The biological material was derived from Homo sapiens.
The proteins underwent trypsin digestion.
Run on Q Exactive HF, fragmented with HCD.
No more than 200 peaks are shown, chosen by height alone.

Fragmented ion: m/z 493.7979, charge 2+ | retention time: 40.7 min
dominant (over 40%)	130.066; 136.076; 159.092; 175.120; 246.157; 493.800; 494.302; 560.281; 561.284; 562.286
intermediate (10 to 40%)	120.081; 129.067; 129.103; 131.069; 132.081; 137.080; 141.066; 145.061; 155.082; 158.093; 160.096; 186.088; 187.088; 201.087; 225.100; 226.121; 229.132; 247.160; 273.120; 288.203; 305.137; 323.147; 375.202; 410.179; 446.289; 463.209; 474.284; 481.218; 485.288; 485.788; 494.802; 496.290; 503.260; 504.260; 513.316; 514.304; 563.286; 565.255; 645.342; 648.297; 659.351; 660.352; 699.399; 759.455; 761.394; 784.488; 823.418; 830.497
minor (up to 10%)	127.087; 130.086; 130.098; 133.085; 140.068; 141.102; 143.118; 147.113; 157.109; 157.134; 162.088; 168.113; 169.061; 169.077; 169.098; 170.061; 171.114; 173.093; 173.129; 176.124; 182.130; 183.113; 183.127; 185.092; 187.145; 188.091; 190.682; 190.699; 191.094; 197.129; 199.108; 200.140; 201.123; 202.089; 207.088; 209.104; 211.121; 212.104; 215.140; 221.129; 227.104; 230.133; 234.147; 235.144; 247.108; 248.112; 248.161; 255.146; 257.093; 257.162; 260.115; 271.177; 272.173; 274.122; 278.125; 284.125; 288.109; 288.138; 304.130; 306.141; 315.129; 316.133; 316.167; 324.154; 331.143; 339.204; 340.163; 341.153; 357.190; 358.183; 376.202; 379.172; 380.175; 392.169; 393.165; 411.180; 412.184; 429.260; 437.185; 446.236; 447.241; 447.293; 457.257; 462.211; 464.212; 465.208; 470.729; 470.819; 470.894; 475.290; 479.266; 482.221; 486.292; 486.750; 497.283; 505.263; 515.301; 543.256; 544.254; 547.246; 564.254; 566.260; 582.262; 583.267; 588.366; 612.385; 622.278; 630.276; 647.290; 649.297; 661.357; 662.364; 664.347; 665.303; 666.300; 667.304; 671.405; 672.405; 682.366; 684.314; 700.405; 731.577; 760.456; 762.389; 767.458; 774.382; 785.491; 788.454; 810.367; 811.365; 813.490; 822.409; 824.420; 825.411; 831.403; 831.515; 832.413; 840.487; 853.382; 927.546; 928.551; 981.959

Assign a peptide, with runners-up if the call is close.
RAFVPQLR, probability 99%

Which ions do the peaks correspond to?
175.120: y(1)+; 288.203: y(2)+; 513.316: y(4)+; 257.162: y(4)++; 612.385: y(5)+; 759.455: y(6)+; 830.497: y(7)+; 474.284: b(4)+; 699.399: b(6)+; 157.109: y(1)-H2O+; 158.093: y(1)-NH3+; 271.177: y(2)-NH3+; 496.290: y(4)-NH3+; 211.121: b(2)-NH3+; 457.257: b(4)-NH3+; 229.132: b(4)-NH3++; 682.366: b(6)-NH3+; 446.289: a(4)+; 671.405: a(6)+; 485.288: precursor-NH3++; 493.800: precursor++; 339.204: int(PQL); 120.081: imm(F); 176.124: y(1)+ isotope; 447.293: a(4)+ isotope; 475.290: b(4)+ isotope; 485.788: precursor-NH3++ isotope; 486.292: precursor-NH3++ 2nd isotope; 494.302: precursor++ isotope; 494.802: precursor++ 2nd isotope; 672.405: a(6)+ isotope; 700.405: b(6)+ isotope; 760.456: y(6)+ isotope

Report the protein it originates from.
SWI/SNF-related matrix-associated actin-dependent regulator of chromatin subfamily A member 4 (SMARCA4, P51532), residues 842 to 849.